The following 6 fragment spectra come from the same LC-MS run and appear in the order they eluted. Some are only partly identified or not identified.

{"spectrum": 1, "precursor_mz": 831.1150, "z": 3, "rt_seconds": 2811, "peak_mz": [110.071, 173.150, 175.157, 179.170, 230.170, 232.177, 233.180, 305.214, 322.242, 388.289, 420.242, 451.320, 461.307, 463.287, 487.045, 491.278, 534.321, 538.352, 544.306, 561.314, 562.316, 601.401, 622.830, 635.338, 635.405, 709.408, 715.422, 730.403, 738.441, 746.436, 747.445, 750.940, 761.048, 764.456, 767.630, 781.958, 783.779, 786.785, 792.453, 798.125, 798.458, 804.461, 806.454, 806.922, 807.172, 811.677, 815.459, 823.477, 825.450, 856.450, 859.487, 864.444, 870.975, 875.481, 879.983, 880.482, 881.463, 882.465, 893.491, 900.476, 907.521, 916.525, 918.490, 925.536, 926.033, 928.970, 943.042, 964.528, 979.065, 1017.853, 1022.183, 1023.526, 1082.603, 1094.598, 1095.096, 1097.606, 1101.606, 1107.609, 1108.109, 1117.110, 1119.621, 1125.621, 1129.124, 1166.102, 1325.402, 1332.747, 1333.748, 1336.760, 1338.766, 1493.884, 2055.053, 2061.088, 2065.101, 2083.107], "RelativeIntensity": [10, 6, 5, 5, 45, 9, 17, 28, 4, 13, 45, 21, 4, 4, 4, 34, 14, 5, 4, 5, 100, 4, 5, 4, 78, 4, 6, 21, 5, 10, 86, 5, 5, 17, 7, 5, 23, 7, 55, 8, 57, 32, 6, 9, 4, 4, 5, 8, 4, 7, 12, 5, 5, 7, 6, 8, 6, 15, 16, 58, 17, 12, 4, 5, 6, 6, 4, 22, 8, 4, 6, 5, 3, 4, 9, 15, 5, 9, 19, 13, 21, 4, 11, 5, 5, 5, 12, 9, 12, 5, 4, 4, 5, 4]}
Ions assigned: 451.320 [y1 +K(+304.21)], 538.352 [y2 +S], 635.405 [y3 +P], 893.491 [y5 +EE], 964.528 [y6 +A], 1493.884 [y8 +PK(+304.21)], 747.445 [y8(2+)], 881.463 [y10(2+) +TS(+79.97)], 420.242 [b1 +(+304.21)-D], 491.278 [b2 +A], 562.316 [b3 +A], 730.403 [b5 +PA], 864.444 [b11(2+)], 928.970 [b12(2+) +E], 746.436 [y4-H2O], 875.481 [y5-H2O], 738.441 [y8-H2O(2+)], 781.958 [y9-H3PO4(2+)], 916.525 [y12-H3PO4(2+)], 2055.053 [y14-NH3], 544.306 [b3-H2O], 900.476 [b7-H3PO4], 715.422 [b9-H3PO4(2+)], 750.940 [b10-H3PO4(2+)], 815.459 [b11-H3PO4(2+)], 879.983 [b12-H3PO4(2+)], 463.287 [a2], 534.321 [a3], 798.458 [parent-H3PO4(3+)], 601.401 [internal PK(+304.21)A], 859.487 [internal PK(+304.21)AEE], 305.214 [intact tag], 880.482 [b12-H3PO4(2+) 13C]
Leading candidate: (+304.21)-DAAPATS(+79.97)PK(+304.21)AEEPSK(+304.21)
Match confidence: 98%

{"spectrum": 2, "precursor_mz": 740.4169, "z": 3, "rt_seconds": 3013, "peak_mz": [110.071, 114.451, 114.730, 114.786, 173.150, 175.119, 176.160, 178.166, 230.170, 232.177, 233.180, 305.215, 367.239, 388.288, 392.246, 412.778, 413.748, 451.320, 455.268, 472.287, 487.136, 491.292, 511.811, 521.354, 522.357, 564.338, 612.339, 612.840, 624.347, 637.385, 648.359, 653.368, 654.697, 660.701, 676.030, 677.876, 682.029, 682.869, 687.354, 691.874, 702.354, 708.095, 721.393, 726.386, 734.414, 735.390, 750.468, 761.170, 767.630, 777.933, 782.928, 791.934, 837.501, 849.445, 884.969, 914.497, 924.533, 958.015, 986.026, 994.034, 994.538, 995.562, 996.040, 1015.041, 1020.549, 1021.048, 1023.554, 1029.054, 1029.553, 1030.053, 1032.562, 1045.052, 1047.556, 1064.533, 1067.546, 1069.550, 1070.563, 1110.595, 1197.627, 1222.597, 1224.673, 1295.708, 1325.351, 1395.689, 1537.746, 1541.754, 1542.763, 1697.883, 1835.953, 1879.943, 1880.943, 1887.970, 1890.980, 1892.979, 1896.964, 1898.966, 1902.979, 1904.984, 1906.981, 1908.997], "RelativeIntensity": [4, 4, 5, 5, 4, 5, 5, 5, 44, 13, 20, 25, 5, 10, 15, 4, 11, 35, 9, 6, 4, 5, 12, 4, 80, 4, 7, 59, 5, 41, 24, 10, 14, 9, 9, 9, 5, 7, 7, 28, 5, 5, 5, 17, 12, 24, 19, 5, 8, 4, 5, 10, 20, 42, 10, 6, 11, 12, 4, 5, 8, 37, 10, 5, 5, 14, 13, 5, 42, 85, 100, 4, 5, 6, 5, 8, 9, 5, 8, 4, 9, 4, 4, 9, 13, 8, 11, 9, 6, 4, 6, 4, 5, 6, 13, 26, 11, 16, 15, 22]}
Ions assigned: 451.320 [y1 +K(+304.21)], 522.357 [y2 +A], 637.385 [y3 +D], 750.468 [y4 +L], 837.501 [y5 +S], 924.533 [y6 +S], 995.562 [y7 +A], 1110.595 [y8 +D], 1197.627 [y9 +S], 1395.689 [y11 +S(-18.01)E], 914.497 [y12(2+) +K(+304.21)], 392.246 [b1 +(+304.21)-S], 412.778 [b2(2+) +K(+304.21)], 511.811 [b4(2+) +S(-18.01)E], 1224.673 [b6 +SD], 612.840 [b6(2+)], 1295.708 [b7 +A], 648.359 [b7(2+)], 691.874 [b8(2+) +S], 735.390 [b9(2+) +S], 791.934 [b10(2+) +L], 1697.883 [b11 +D], 849.445 [b11(2+)], 884.969 [b12(2+) +A], 682.869 [b8-H2O(2+)], 726.386 [b9-H2O(2+)], 782.928 [b10-H2O(2+)], 734.414 [parent-H2O(3+)], 305.215 [intact tag]
Leading candidate: (+304.21)-SK(+304.21)S(-18.01)ESDASSLDAK(+304.21)
Match confidence: 80%
Competing matches: (+304.21)-SK(+304.21)SE(-18.01)SDASSLDAK(+304.21) (10%)
Too few site-determining ions to place the modification firmly.

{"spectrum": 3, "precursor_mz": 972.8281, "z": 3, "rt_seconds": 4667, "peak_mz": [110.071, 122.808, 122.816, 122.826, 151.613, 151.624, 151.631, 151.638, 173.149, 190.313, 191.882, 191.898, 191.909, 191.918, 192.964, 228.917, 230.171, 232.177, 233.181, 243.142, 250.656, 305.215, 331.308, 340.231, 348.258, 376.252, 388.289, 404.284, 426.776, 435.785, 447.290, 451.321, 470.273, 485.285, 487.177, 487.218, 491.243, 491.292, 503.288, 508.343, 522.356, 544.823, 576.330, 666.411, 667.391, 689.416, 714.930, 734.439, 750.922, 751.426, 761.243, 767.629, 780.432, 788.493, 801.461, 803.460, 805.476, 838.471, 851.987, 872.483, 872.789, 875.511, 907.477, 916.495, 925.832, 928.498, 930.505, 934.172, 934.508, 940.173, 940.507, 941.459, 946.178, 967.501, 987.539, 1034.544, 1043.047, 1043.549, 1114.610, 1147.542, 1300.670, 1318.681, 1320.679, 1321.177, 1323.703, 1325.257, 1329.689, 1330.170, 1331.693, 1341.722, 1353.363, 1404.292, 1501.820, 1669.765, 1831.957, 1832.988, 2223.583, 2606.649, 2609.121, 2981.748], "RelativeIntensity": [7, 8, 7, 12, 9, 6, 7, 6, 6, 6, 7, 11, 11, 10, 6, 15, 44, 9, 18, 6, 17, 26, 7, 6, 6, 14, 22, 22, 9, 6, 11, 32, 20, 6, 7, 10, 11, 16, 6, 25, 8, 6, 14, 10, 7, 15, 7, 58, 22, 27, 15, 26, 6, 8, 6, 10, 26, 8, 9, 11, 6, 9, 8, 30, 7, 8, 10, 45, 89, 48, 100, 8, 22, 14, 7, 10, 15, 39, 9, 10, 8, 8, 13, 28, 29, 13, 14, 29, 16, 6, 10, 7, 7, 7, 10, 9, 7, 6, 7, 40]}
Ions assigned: 451.321 [y1 +K(+304.21)], 508.343 [y2 +G], 734.439 [y4 +PE], 376.252 [b1 +(+304.21)-A], 447.290 [b2 +A], 576.330 [b3 +E], 689.416 [b4 +L], 788.493 [b5 +V], 875.511 [b6 +S], 544.823 [b8(2+) +GR], 750.922 [b12(2+)], 916.495 [b15(2+) +TTE], 803.460 [y5-H3PO4], 987.539 [y7-H3PO4], 1318.681 [y10-H3PO4], 1043.047 [b18-H3PO4(2+)], 348.258 [a1], 940.173 [parent-H3PO4(3+)], 305.215 [intact tag], 751.426 [b12(2+) 13C], 940.507 [parent-H3PO4(3+) 13C]
Leading candidate: (+304.21)-AAELVSGRPLSDTTEPSS(+79.97)PEGK(+304.21)
Match confidence: 90%
Competing matches: (+304.21)-AAELVSGRPLSDTTEPS(+79.97)SPEGK(+304.21) (5%)
Too few site-determining ions to place the modification firmly.

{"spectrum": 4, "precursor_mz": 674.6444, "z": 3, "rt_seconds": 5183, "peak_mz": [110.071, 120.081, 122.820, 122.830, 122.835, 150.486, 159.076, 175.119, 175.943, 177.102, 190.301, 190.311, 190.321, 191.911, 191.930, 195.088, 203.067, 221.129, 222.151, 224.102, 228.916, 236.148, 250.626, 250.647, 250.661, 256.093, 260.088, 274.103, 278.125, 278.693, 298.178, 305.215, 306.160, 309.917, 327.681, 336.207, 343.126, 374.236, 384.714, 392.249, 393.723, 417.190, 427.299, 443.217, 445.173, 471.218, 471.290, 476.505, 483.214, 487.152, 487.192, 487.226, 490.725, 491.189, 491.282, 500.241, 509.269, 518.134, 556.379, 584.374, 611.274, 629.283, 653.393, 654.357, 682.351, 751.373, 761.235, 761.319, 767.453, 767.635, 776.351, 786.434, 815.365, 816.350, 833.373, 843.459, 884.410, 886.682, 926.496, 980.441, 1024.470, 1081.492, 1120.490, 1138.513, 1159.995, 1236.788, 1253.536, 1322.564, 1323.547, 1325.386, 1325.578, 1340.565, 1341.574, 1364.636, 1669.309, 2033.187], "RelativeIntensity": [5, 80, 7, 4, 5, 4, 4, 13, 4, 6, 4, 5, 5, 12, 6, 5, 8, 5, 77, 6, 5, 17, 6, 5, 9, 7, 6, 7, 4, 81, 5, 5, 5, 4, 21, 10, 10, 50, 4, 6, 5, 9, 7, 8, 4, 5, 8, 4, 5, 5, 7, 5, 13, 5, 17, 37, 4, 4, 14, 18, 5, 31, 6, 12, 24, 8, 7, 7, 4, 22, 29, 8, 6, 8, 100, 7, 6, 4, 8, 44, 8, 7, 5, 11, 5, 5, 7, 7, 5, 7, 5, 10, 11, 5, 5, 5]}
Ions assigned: 175.119 [y1 +R], 306.160 [y2 +M], 443.217 [y3 +H], 500.241 [y4 +G], 250.626 [y4(2+)], 629.283 [y5 +E], 776.351 [y6 +F], 833.373 [y7 +G], 417.190 [y7(2+)], 980.441 [y8 +F], 490.725 [y8(2+)], 1081.492 [y9 +T], 1138.513 [y10 +G], 1253.536 [y11 +N(+0.98)], 1340.565 [y12 +S], 682.351 [b3 +(+304.21)-S(+79.97)PI], 884.410 [b5 +SN(+0.98)], 483.214 [y4-NH3], 611.274 [y5-H2O], 815.365 [y7-H2O], 816.350 [y7-NH3], 1322.564 [y12-H2O], 1323.547 [y12-NH3], 471.290 [b2-H3PO4], 584.374 [b3-H3PO4], 751.373 [b4-H2O], 786.434 [b5-H3PO4], 843.459 [b6-H3PO4], 1024.470 [b7-H2O], 654.357 [a3], 159.076 [internal GT], 195.088 [internal GH], 203.067 [internal SN(+0.98)], 256.093 [internal N(+0.98)GT-H2O], 260.088 [internal SN(+0.98)G], 274.103 [internal N(+0.98)GT], 298.178 [internal PIS], 110.071 [Imm-H], 120.081 [Imm-F], 305.215 [intact tag], 1341.574 [y12 13C]
Leading candidate: (+304.21)-S(+79.97)PISN(+0.98)GTFGFEGHMR
Match confidence: 90%

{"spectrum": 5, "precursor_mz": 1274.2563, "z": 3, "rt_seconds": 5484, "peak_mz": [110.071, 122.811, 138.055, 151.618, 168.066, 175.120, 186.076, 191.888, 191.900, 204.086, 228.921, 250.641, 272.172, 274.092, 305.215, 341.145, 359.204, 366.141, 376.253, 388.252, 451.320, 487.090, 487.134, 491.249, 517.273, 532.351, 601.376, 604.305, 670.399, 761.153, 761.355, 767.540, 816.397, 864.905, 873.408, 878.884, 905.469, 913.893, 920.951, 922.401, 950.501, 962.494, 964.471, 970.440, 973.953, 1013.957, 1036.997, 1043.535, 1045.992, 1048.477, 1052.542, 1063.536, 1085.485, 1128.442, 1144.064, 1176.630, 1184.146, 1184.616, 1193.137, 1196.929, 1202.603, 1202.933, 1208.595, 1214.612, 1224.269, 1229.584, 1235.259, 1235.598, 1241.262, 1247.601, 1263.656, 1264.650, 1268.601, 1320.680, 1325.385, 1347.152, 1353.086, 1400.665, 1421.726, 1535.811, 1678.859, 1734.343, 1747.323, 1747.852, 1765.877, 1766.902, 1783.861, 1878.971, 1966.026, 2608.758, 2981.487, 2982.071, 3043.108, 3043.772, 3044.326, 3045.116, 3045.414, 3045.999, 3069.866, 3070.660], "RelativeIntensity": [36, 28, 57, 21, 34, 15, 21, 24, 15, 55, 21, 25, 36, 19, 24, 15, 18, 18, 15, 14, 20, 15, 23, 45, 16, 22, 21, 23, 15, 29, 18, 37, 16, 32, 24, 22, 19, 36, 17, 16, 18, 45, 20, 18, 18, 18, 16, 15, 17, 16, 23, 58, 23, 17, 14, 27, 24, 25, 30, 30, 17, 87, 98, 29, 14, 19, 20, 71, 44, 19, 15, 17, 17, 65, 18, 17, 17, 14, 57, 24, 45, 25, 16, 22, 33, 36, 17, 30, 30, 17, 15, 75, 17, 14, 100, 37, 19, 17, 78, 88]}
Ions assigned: 175.120 [y1 +R], 272.172 [y2 +P], 359.204 [y3 +S], 517.273 [y5 +SA], 604.305 [y6 +S], 905.469 [y9 +STL], 962.494 [y10 +G], 1063.536 [y11 +T], 1176.630 [y12 +L], 1263.656 [y13 +S], 1320.680 [y14 +G], 1421.726 [y15 +T], 1678.859 [y18 +GSL], 1765.877 [y19 +S], 1878.971 [y20 +L], 1966.026 [y21 +S], 376.253 [b1 +(+304.21)-A], 532.351 [b2 +R], 1048.477 [b6], 1043.535 [y22-NH3(2+)], 601.376 [b3-H3PO4], 950.501 [b6-H3PO4], 878.884 [b13-H3PO4(2+)], 922.401 [b14-H3PO4(2+)], 1241.262 [parent-H3PO4(3+)], 110.071 [Imm-H], 305.215 [intact tag], 1264.650 [y13 13C]
Leading candidate: (+304.21)-ARS(+79.97)SFDS(+79.97)STAENHSLSGSLTGSLTGSTLSSASPR selected as M+1
Match confidence: 35%
Competing matches: (+304.21)-ARS(+79.97)SFDSS(+79.97)TAENHSLSGSLTGSLTGSTLSSASPR selected as M+1 (30%); (+304.21)-ARS(+79.97)SFDSST(+79.97)AENHSLSGSLTGSLTGSTLSSASPR selected as M+1 (15%); (+304.21)-ARSS(+79.97)FDS(+79.97)STAENHSLSGSLTGSLTGSTLSSASPR selected as M+1 (5%)
Too few site-determining ions to place the modification firmly.

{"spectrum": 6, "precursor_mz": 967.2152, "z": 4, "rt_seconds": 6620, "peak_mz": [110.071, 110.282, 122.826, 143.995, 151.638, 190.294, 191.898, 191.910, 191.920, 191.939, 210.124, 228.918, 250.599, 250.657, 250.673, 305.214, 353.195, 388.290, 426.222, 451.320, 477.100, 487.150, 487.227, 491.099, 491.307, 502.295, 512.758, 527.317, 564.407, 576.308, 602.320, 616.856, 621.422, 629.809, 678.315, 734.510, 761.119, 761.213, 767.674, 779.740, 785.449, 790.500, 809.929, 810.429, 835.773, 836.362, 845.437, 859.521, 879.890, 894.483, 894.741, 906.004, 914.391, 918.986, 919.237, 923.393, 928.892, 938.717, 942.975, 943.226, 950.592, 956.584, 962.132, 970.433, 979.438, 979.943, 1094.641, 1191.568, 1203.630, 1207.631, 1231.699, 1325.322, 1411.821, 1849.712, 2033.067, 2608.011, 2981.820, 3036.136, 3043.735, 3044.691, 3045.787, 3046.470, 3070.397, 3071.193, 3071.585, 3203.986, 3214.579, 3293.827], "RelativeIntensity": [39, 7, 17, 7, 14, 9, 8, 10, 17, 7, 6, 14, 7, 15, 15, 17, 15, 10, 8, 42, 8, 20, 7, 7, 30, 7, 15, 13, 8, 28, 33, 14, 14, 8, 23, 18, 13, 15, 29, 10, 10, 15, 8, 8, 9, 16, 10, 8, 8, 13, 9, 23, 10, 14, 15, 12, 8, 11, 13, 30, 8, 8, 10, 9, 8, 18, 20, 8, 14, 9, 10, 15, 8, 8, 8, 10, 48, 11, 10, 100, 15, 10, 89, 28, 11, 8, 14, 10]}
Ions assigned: 451.320 [y1 +K(+304.21)], 564.407 [y2 +I], 621.422 [y3 +G], 734.510 [y4 +L], 950.592 [y6 +TD], 1094.641 [y8 +GS], 1231.699 [y9 +H], 785.449 [y12(2+) +PIQ], 906.004 [y15(2+) +PGS], 353.195 [b3(2+) +(+304.21)-RED], 512.758 [b6(2+) +GFD], 629.809 [b8(2+) +FS], 678.315 [b9-H2O(2+)], 836.362 [b12-NH3(2+)], 979.438 [b15-H3PO4(2+)], 110.071 [Imm-H], 305.214 [intact tag]
Leading candidate: (+304.21)-REDGFDFSN(+0.98)EADS(+79.97)SIPGSPIQHGSTDLGIK(+304.21)
Match confidence: 60%
Competing matches: (+304.21)-REDGFDFSNEADS(+79.97)SIPGSPIQHGSTDLGIK(+304.21) selected as M+1 (15%); (+304.21)-REDGFDFSNEADSS(+79.97)IPGSPIQHGSTDLGIK(+304.21) selected as M+1 (10%)

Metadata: The material is from Mus musculus. The study characterises knock-in mice carrying a human autism-linked Dyrk1a frameshift mutation (I48K) and tests whether early chronic lithium treatment rescues their phenotypes. Whole-brain phospho-proteomes were compared between wild-type and mutant mice, vehicle- or lithium-treated, at postnatal day 21. Only two fraction runs are deposited, so each run likely holds several conditions. Sample details: material: whole brain; time: postnatal day 21; extract: phosphopeptide immunoaffinity enrichment. The protease used was trypsin. Spectra from Orbitrap Fusion, fragmentation method HCD.